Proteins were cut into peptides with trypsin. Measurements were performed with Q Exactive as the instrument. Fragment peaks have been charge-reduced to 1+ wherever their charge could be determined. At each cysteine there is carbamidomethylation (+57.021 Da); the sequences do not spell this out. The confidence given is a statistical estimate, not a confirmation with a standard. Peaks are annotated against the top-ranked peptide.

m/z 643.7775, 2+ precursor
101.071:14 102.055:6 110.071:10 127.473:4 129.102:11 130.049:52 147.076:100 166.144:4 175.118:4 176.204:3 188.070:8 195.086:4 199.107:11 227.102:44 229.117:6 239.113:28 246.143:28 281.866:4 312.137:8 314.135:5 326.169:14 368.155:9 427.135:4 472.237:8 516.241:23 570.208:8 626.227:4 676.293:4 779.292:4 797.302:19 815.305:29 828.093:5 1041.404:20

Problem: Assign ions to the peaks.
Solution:
ion	m/z
y1 +Q	147.076
y2 +V	246.143
y4 +PE	472.237
b2 +TH	239.113
b3 +E	368.155
b5 +SD	570.208
b8 +TGS	815.305
b10 +PE	1041.404
y1-NH3	130.049
y2-NH3	229.117
b8-H2O	797.302
int(PE-CO)	199.107
int(PE)	227.102
int(SPE)	314.135
int(PEV)	326.169
imm(Q)	101.071
imm(E)	102.055
imm(H)	110.071

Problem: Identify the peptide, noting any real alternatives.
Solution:
1. THESDTGSPEVQ	99%

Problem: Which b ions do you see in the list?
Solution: b2, b3, b5, b8 and b10.

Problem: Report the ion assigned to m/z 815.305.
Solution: The peak at m/z 815.305 belongs to b8, i.e. the first 8 residues (THESDTGS), charge 1+.